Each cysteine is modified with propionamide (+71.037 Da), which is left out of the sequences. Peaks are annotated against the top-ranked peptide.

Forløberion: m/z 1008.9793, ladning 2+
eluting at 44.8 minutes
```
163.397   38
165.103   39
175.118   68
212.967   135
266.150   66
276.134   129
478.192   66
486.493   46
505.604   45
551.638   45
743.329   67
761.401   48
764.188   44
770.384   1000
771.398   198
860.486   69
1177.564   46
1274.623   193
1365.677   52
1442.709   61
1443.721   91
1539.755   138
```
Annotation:
y1: 175.118
PPA internal: 266.150
b2: 276.134
b4: 478.192
b7: 743.329
y14²⁺: 770.384
y7: 860.486
y10: 1177.564
y11: 1274.623
y13: 1442.709
y13+i: 1443.721
y14: 1539.755
Sequence: FQSDPPAPSDDSIKIEDR [0.90]
Molecular formula: C86H133N23O33
Monoisotopic mass: 2015.9436 Da
Measured neutral mass: 2015.944 Da
Order not shown by the fragments: F1-Q2, S3-D4, P6-A7, S9-D11, S12-D17

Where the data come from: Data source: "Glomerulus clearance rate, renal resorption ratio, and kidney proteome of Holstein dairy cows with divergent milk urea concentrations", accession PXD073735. Biological source: Bos taurus. Sample details: strain: German Holstein; material: kidney cortex and medulla; medium: total mixed ration, 15% crude protein. The enzyme used for digestion was trypsin. Instrument for these spectra: Q Exactive HF.